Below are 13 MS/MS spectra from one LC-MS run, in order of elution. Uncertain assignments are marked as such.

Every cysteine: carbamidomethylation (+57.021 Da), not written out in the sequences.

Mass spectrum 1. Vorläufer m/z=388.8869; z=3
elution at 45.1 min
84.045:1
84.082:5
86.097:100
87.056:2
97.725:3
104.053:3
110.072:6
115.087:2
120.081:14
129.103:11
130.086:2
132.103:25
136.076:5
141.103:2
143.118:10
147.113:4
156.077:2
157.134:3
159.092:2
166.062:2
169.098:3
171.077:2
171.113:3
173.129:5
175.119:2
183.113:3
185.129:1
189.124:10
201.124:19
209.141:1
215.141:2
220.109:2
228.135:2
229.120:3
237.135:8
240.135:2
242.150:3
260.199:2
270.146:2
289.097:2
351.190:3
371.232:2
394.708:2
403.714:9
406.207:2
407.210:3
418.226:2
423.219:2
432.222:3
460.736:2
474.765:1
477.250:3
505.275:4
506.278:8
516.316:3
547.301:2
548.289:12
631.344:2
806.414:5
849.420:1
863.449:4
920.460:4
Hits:
1) KNKQAMSVTR with an M+2 precursor, very low
Fragment ions: imm(Q-NH3) (84.045); imm(K-NH3) (84.082); imm(N) (87.056); imm(M) (104.053); y1 (175.119); b6 2+ (351.190); b7 2+ (394.708)

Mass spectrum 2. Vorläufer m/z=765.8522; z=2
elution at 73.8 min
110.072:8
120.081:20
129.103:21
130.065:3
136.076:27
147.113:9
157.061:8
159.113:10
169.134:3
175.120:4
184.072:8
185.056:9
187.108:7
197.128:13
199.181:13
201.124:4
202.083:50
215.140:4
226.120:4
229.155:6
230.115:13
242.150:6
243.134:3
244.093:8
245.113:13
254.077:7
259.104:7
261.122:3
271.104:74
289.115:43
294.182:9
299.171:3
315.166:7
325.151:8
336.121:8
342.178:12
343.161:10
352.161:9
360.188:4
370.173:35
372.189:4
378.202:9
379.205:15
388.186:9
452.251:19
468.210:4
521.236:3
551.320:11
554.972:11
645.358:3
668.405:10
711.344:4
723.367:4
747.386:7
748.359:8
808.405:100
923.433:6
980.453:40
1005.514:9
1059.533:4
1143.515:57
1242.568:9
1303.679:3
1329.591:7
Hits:
1) SNSVYGDPCVGTFK, very high
PTMs: only the fixed ones; Explained intensity: 68%; Bond coverage: 11 of 13
Fragment ions: imm(F) (120.081); y1-H2O (129.103); imm(Y) (136.076); y1 (147.113); SV-CO internal (159.113); b2-H2O (184.072); b2-NH3 (185.056); SV internal (187.108); b2 (202.083); a3 (261.122); b3-H2O (271.104); b3 (289.115); y2 (294.182); YGD internal (336.121); a4 (360.188); b4-H2O (370.173); y3-NH3 (378.202); b4 (388.186); y4 (452.251); y5 (551.320); y6 (711.344); y7 (808.405); y8 (923.433); y9 (980.453); y10 (1143.515)

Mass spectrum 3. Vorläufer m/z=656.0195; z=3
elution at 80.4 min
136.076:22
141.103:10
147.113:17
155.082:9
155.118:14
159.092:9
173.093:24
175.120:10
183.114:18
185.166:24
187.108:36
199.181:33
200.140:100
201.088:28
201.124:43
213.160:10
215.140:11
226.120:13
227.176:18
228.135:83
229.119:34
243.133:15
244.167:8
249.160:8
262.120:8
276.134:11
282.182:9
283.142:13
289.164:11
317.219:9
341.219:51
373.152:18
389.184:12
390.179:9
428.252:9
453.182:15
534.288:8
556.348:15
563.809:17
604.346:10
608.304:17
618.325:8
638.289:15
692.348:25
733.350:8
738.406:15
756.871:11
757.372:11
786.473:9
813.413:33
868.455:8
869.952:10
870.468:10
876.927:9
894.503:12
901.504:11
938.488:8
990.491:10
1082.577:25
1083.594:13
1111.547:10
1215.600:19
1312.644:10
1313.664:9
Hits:
1) NLILEAPPGAEKDSLENR, very high
PTMs: none; Explained intensity: 38%; Bond coverage: 11 of 17
Fragment ions: y1 (175.120); a2 (200.140); PGA internal (226.120); b2 (228.135); y2 (289.164); b3 (341.219); y11 2+ (608.304); y5 (618.325); y13 2+ (692.348); y6 (733.350); y14 2+ (756.871); y14 2+ 13C (757.372); y15 2+ (813.413); y16 2+ (869.952); y8 (990.491); y11 (1215.600); y12 (1312.644)

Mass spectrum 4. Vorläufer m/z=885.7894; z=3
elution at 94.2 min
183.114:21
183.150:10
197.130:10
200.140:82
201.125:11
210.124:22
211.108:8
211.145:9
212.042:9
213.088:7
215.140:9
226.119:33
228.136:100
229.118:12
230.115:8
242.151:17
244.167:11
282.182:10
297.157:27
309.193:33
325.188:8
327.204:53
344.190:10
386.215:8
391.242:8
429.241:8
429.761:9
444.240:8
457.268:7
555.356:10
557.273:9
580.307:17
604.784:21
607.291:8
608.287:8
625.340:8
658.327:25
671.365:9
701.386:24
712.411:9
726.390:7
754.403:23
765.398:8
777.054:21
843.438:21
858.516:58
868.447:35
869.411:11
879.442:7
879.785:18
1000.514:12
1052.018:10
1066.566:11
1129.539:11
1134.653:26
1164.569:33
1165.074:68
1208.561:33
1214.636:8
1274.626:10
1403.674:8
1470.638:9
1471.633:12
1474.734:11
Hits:
1) QVVPQASQLTQAEDGEDPKLEMLK with an M+1 precursor, high
PTMs: none; Explained intensity: 58%; Bond coverage: 9 of 23
Fragment ions: VP internal (197.130); a2 (200.140); b2-H2O (210.124); b2-NH3 (211.108); DP internal (213.088); LT internal (215.140); PQ internal (226.119); b2 (228.136); TQ internal (230.115); QL internal (242.151); PQA internal (297.157); b3-H2O (309.193); VPQ internal (325.188); b3 (327.204); y3 (391.242); y7 2+ (429.761); y10 2+ (580.307); PKLEML internal (712.411); y7 (858.516); precursor-H2O 3+ (879.442); precursor-NH3 3+ (879.785); y19 2+ (1052.018); y21 2+ (1164.569); y21 2+ 13C (1165.074); y11 (1274.626); y12 (1403.674); y13 (1474.734)

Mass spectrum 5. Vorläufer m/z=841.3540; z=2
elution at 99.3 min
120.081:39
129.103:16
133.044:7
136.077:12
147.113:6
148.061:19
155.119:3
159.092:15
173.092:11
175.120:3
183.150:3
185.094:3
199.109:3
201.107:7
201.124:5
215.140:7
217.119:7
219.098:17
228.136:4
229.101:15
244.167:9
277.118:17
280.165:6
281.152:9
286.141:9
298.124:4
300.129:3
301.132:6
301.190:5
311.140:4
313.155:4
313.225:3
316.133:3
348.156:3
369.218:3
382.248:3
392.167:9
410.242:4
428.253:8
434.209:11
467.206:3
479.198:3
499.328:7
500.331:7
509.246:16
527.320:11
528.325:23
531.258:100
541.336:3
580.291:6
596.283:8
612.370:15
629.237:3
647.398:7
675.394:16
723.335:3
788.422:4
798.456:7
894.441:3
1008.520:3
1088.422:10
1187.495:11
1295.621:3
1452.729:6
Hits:
1) EGICPACGNEVFEAE, low
Fragment ions: imm(F) (120.081); imm(C(cam)) (133.044); y1 (148.061); y2 (219.098); b10 (1088.422); b11 (1187.495)

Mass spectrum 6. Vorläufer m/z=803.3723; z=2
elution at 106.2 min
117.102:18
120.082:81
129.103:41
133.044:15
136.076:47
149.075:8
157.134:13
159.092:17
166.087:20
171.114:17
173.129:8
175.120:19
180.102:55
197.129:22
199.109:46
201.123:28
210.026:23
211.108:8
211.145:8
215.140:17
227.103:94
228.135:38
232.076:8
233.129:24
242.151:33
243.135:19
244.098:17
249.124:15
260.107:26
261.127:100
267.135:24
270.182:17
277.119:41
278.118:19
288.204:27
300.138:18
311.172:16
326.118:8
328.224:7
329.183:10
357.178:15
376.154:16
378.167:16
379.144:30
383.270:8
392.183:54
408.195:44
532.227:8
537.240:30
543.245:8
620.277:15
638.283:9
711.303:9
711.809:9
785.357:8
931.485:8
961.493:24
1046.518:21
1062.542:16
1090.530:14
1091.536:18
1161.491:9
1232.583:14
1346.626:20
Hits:
1) MQNWDTALEDLNR, low
Fragment ions: imm(W) (159.092); y1 (175.120); b2 (260.107); y8 (931.485); y9 (1046.518); y10 (1232.583); y11 (1346.626)

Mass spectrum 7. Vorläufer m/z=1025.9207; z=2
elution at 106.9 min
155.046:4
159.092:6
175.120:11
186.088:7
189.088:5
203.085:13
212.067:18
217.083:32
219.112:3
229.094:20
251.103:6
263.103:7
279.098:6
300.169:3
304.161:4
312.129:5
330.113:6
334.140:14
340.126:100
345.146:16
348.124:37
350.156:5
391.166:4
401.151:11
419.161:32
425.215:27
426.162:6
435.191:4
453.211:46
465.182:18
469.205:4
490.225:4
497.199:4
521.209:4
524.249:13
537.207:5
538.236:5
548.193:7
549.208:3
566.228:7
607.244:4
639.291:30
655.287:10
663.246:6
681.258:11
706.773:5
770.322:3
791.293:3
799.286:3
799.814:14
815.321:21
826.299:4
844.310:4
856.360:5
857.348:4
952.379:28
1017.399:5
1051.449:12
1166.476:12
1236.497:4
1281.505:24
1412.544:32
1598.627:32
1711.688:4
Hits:
1) GN(-nh3)GQIWMDDVHCMGYER, low
2) GNGQ(-nh3)IWMDDVHCMGYER, very low
Fragment ions, assuming the first: b2 (155.046); imm(W) (159.092); y1 (175.120); GQ internal (186.088); b3 (212.067); y2 (304.161); a4 (312.129); b4 (340.126); a5 (425.215); b5 (453.211); y4 (524.249); b6 (639.291); y5 (655.287); y11 2+ (706.773); y12 2+ (799.814); y6 (815.321); y13 2+ (856.360); y7 (952.379); precursor-NH3 2+ (1017.399); y8 (1051.449); y9 (1166.476); y10 (1281.505); y11 (1412.544); y12 (1598.627)

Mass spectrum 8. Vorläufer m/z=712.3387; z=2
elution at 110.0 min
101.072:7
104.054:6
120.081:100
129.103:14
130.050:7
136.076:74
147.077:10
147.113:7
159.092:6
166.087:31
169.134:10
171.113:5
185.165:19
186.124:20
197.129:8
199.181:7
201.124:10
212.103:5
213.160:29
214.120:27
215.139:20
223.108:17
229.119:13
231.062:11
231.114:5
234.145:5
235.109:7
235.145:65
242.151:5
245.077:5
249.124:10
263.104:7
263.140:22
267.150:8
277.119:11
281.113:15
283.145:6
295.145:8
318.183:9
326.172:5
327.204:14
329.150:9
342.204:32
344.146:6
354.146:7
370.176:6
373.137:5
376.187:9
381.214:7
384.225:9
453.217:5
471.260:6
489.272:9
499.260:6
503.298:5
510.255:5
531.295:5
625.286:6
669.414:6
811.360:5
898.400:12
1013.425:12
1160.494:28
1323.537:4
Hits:
1) LLDEQSTQIDDF, low
Fragment ions: imm(Q) (101.072); imm(F) (120.081); y1 (166.087); a2 (199.181); y2-H2O (263.104); y2 (281.113); b3 (342.204); IDD internal (344.146); DEQ internal (373.137); b8-NH3 (898.400)

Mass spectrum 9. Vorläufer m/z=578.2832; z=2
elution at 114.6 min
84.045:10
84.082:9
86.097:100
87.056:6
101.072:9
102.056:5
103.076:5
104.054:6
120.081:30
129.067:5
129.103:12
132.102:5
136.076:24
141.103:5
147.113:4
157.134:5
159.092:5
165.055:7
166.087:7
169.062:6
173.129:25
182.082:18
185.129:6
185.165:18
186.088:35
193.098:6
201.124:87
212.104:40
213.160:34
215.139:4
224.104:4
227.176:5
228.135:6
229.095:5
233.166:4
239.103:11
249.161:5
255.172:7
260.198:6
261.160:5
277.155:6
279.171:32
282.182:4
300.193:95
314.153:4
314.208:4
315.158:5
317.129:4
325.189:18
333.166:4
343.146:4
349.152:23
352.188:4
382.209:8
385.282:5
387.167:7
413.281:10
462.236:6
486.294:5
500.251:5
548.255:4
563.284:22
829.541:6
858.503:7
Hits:
1) GQYLMPNIGY, very high
PTMs: none; Explained intensity: 35%; Bond coverage: 7 of 9
Fragment ions: imm(Q-NH3) (84.045); imm(L/I) (86.097); imm(N) (87.056); imm(Q) (101.072); imm(M) (104.054); imm(Y) (136.076); b2-NH3 (169.062); y1 (182.082); b2 (186.088); y2 (239.103); PNI internal (325.189); MPN internal (343.146); b3 (349.152); y3 (352.188); PNIG internal (382.209); b4 (462.236); y5 (563.284)

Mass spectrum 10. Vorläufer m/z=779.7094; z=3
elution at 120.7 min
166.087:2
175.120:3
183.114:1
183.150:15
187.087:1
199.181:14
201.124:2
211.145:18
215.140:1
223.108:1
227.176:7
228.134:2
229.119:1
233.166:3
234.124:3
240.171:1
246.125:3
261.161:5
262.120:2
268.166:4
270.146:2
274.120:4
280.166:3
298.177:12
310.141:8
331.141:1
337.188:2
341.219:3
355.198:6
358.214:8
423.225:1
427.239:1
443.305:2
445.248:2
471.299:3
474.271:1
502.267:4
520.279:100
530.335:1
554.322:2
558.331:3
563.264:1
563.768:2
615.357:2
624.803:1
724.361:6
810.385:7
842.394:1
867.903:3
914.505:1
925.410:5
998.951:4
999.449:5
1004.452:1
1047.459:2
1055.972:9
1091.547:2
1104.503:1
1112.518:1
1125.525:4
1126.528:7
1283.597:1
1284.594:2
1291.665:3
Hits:
1) LLNFDDGDSIWCNLDEVRR, very high
PTMs: only the fixed ones; Explained intensity: 22%; Bond coverage: 9 of 18
Fragment ions: y1 (175.120); a2 (199.181); b2 (227.176); y4 2+ (280.166); b3 (341.219); y11 2+ (724.361); y13 2+ (810.385); y14 2+ (867.903); y15 2+ (925.410); y16 2+ (998.951); y16 2+ 13C (999.449); y17-NH3 2+ (1047.459); y17 2+ (1055.972); y18 2+ (1112.518)

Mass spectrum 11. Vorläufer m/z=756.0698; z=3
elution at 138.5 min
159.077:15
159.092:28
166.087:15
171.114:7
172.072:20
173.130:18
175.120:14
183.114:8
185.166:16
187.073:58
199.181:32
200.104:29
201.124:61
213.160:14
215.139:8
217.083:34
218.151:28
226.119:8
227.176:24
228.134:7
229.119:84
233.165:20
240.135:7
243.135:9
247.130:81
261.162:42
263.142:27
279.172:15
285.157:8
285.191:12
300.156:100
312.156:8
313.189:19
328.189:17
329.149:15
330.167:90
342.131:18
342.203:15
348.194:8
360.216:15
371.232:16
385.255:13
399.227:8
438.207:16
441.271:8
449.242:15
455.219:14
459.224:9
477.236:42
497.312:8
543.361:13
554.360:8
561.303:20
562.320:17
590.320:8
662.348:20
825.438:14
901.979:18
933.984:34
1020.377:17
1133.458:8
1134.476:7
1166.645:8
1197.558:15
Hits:
1) GELVPDELM(ox)VDLILHELDAK with an M+1 precursor, low
2) GELVP(ox)DELMVDLILHELDAK with an M+1 precursor, very low
Fragment ions, assuming the first: a2 (159.077); b2 (187.073); y2-NH3 (201.124); y2 (218.151); b3 (300.156); VPD internal (312.156); VDL internal (328.189); PDE internal (342.131); ELV internal (342.203); a4 (371.232); b4 (399.227); VDLI internal (441.271); y16-CH4SO 2+ (901.979); y16 2+ (933.984); y10 (1166.645)

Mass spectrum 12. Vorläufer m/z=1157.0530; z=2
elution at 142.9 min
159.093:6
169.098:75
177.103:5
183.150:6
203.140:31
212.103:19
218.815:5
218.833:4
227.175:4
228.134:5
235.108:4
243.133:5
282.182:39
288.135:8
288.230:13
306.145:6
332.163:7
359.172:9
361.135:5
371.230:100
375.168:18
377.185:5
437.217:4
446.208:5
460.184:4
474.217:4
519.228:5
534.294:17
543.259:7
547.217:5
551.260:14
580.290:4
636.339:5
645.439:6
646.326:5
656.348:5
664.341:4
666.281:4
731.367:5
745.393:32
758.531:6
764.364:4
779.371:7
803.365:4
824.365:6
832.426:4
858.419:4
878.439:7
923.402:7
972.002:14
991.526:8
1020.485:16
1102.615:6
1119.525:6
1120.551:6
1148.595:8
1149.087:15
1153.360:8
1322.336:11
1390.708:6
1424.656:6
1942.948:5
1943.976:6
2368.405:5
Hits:
1) GFTASTGWDPVTGFGSPNYPALA, high
PTMs: none; Explained intensity: 48%; Bond coverage: 10 of 22
Fragment ions: imm(W) (159.093); a2 (177.103); y2 (203.140); PAL internal (282.182); b3-H2O (288.135); b3 (306.145); YPA internal (332.163); b4-H2O (359.172); y4 (371.230); PNY internal (375.168); b4 (377.185); b5-H2O (446.208); TGWD internal (460.184); y5 (534.294); PNYPA internal (543.259); PNYPAL internal (656.348); y7 (745.393); y8 (832.426); b9 (923.402); b11 (1119.525); y14 (1390.708); b14 (1424.656)

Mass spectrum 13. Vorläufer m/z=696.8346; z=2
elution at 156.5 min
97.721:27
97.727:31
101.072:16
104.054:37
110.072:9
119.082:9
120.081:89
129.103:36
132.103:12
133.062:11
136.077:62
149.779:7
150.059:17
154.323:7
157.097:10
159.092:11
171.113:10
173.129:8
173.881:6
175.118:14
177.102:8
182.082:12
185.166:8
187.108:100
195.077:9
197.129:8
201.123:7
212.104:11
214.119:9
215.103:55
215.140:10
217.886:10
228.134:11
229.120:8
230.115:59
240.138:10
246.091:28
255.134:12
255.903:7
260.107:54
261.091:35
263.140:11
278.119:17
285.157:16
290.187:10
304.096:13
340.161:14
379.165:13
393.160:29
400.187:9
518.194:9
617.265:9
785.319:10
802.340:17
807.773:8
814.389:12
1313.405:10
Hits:
1) DVMGDVNAVLTQM, very high
PTMs: none; Explained intensity: 38%; Bond coverage: 7 of 12
Fragment ions: imm(Q) (101.072); imm(M) (104.054); y1 (150.059); a2 (187.108); b2 (215.103); y2-H2O (260.107); y2-NH3 (261.091); y2 (278.119); VNA internal (285.157); MGD internal (304.096); y3 (379.165); b5 (518.194); b6 (617.265); b8-NH3 (785.319); b8 (802.340)

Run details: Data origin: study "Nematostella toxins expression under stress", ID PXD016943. Biological source: Nematostella vectensis. Three female polyps per tube frozen in liquid nitrogen, lysed in 8 M urea/400 mM ammonium bicarbonate, centrifuged, BCA assay; 10 µg protein analysed by LC-MS/MS on Q Exactive Plus, label-free quantification, technical triplicates. Enzyme: trypsin. Fragmentation technique: HCD.